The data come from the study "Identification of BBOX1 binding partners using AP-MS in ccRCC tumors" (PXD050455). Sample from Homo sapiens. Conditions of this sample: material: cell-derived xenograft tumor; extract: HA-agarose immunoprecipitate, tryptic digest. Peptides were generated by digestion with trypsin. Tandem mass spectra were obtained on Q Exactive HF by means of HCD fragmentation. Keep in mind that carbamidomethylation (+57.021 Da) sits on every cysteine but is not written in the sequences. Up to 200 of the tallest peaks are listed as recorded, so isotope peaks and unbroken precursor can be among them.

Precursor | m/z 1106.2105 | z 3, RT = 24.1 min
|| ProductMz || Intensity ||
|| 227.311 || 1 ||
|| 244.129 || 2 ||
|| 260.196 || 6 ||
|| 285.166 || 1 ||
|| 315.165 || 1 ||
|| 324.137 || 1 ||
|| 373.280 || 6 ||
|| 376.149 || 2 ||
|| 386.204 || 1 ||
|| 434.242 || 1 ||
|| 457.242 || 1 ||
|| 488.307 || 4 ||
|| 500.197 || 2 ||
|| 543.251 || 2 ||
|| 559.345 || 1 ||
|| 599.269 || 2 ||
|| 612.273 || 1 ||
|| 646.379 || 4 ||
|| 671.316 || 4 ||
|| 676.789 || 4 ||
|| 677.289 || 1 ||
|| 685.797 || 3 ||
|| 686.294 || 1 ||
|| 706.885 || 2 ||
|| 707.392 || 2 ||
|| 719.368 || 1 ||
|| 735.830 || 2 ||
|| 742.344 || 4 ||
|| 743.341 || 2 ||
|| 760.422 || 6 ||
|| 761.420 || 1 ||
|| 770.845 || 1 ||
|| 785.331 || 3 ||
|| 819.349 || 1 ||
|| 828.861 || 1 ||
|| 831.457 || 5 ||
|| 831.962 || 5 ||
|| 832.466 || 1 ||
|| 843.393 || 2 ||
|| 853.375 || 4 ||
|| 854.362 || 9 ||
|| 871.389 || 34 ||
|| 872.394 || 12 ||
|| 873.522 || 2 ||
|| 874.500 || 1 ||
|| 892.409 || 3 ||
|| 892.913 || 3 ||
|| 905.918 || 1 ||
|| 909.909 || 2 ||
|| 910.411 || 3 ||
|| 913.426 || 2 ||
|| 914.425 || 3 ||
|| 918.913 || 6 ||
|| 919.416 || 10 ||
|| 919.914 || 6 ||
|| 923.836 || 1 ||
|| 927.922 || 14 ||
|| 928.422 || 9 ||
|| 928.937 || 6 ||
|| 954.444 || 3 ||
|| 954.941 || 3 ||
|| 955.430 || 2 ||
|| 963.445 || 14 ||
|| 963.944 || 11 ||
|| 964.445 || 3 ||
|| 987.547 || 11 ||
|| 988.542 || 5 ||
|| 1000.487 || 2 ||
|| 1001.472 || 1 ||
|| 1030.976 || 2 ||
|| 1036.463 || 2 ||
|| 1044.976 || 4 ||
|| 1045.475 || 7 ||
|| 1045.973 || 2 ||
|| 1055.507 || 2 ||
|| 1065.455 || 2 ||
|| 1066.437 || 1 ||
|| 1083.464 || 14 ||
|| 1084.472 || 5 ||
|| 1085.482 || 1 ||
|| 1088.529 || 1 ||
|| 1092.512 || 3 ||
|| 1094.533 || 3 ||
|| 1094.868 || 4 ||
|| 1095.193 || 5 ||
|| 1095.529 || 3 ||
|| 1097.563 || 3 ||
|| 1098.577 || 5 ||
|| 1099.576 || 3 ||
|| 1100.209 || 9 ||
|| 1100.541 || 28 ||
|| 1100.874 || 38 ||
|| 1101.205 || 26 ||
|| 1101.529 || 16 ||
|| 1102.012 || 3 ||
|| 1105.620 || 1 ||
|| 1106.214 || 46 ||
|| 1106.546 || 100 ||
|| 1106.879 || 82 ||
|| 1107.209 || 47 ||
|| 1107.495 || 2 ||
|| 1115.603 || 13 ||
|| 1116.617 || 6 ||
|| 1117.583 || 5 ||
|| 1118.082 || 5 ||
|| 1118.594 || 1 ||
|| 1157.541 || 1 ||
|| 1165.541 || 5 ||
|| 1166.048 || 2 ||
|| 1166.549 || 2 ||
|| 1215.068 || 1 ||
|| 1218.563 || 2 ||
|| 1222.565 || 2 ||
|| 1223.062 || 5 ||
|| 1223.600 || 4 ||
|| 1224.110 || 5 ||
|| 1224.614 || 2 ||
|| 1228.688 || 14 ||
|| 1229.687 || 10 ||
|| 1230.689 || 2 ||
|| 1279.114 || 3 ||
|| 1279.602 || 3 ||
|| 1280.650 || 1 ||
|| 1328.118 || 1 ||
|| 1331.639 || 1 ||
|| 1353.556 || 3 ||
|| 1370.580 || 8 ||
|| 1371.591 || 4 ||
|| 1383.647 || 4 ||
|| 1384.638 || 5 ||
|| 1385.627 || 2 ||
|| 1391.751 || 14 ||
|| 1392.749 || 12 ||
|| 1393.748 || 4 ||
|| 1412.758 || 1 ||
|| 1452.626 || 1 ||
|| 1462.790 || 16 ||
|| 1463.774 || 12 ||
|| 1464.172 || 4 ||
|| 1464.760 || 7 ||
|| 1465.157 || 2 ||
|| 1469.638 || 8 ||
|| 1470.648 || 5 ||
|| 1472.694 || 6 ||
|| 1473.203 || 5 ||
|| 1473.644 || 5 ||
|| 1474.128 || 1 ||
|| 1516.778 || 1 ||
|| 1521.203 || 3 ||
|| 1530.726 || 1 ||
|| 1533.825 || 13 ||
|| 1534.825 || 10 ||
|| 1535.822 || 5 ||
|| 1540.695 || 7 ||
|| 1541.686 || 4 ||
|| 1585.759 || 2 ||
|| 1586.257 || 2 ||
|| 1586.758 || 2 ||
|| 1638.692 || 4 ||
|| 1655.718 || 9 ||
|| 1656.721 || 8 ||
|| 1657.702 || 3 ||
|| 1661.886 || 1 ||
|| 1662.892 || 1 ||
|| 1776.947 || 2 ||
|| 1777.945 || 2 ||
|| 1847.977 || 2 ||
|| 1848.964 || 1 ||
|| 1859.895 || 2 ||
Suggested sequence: QREEQAEPDGTEVADKAAYLQNLNSADLLK (secure)
Mods: none
Elemental formula: C140H226N40O53
Theoretical neutral mass: 3315.6219 Da
Share of listed intensity explained: 84%
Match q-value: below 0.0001
Protein: Myosin-1 (MYH1, P12882)
Measured neutral mass: 3315.610 Da
Order taken from the database: Q1-R2, P8-D9, G10-E12
Assignments: 260.196: y2; 373.280: y3; 488.307: y4; 559.345: y5; 646.379: y6; 760.422: y7; 987.547: y9; 1115.603: y10; 1228.688: y11; 1391.751: y12; 1462.790: y13; 1533.825: y14; 831.457: y15++; 1776.947: y16; 1847.977: y17; 1117.583: y21++; 285.166: b2; 543.251: b4; 671.316: b5; 742.344: b6; 871.389: b7; 1083.464: b9; 1370.580: b12; 685.797: b12++; 1469.638: b13; 1540.695: b14; 770.845: b14++; 1655.718: b15; 892.409: b16++; 927.922: b17++; 963.445: b18++; 1044.976: b19++; 1165.541: b21++; 1222.565: b22++; 1279.114: b23++; 1472.694: b27++; 1585.759: b29++; 1098.577: y10-NH3; 1516.778: y14-NH3; 853.375: b7-H2O; 854.362: b7-NH3; 1065.455: b9-H2O; 1066.437: b9-NH3; 612.273: b11-H2O++; 1353.556: b12-NH3; 676.789: b12-H2O++; 1452.626: b13-NH3; 1638.692: b15-NH3; 819.349: b15-H2O++; 918.913: b17-H2O++; 919.416: b17-NH3++; 954.444: b18-H2O++; 1036.463: b19-NH3++; 1092.512: b20-H2O++; 1464.172: b27-NH3++; 843.393: a7; 1100.209: precursor-H2O+++; 1100.541: precursor-NH3+++; 1106.214: precursor+++; 244.129: DK internal; 315.165: ADK internal; 386.204: ADKA internal; 434.242: KAAY internal; 500.197: PDGTE internal; 599.269: PDGTEV internal; 677.289: b12-H2O++ 13C; 686.294: b12++ 13C; 761.420: y7 13C; 831.962: y15++ 13C; 832.466: y15++ 13C2; 872.394: b7 13C; 892.913: b16++ 13C; 919.914: b17-NH3++ 13C; 928.422: b17++ 13C; 954.941: b18-H2O++ 13C; 963.944: b18++ 13C; 964.445: b18++ 13C2; 988.542: y9 13C; 1045.475: b19++ 13C; 1045.973: b19++ 13C2; 1084.472: b9 13C; 1085.482: b9 13C2; 1099.576: y10-NH3 13C; 1100.874: precursor-NH3+++ 13C; 1101.205: precursor-NH3+++ 13C2; 1106.546: precursor+++ 13C; 1106.879: precursor+++ 13C2; 1107.209: precursor+++ 13C3; 1118.082: y21++ 13C; 1166.048: b21++ 13C; 1166.549: b21++ 13C2; 1223.062: b22++ 13C; 1229.687: y11 13C; 1230.689: y11 13C2; 1371.591: b12 13C; 1392.749: y12 13C; 1393.748: y12 13C2; 1470.648: b13 13C; 1473.203: b27++ 13C; 1534.825: y14 13C; 1535.822: y14 13C2; 1541.686: b14 13C; 1586.257: b29++ 13C; 1586.758: b29++ 13C2; 1656.721: b15 13C; 1777.945: y16 13C